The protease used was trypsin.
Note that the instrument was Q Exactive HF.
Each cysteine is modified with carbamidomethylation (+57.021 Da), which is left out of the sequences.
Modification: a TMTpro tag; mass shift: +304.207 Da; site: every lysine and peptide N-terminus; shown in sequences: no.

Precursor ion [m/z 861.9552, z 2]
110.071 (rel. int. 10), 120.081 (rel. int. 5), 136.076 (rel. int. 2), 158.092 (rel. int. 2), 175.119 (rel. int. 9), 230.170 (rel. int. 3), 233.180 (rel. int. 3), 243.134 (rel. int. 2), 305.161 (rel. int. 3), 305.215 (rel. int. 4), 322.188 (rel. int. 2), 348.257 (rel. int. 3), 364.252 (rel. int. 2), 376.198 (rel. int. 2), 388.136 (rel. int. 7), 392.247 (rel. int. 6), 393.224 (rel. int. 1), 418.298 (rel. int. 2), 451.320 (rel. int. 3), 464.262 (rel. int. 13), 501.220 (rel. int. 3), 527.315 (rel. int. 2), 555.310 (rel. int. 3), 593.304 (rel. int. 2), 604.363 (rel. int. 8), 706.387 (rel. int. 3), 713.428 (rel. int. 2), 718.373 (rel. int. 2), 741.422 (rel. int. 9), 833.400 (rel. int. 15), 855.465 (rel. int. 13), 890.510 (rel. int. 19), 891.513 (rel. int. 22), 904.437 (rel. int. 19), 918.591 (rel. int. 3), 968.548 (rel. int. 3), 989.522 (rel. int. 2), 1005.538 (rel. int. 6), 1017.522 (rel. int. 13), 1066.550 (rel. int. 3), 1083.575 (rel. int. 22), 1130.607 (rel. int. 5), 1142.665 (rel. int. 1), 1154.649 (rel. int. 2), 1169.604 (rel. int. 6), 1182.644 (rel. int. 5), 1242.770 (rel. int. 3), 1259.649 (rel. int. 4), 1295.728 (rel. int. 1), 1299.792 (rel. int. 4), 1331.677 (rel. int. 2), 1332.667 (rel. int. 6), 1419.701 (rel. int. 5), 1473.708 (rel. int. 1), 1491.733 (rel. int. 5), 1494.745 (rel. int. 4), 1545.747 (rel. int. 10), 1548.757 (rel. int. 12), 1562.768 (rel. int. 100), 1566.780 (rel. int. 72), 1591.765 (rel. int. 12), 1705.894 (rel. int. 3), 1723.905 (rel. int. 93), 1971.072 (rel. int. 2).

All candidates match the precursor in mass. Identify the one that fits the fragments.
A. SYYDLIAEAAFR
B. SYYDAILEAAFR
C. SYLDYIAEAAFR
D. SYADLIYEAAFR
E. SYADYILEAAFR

SYYDAILEAAFR, choice B. b and y ions matched to peaks: 14 for A, 16 for B, 10 for C, 10 for D and 13 for E.

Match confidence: secure, 99%
Assignments:
mz,ion
120.08,F immonium
136.08,Y immonium
158.09,y1-NH3
175.12,y1
305.16,y2-NH3
305.22,tag ion
322.19,y2
364.25,a1
376.20,y3-NH3
392.25,b1
393.22,y3
464.26,y4
527.32,a2
555.31,b2
593.30,y5
706.39,y6
718.37,b3
833.40,b4
890.51,y8
891.51,y8 13C
904.44,b5
989.52,a6
1005.54,y9
1017.52,b6
1130.61,b7
1259.65,b8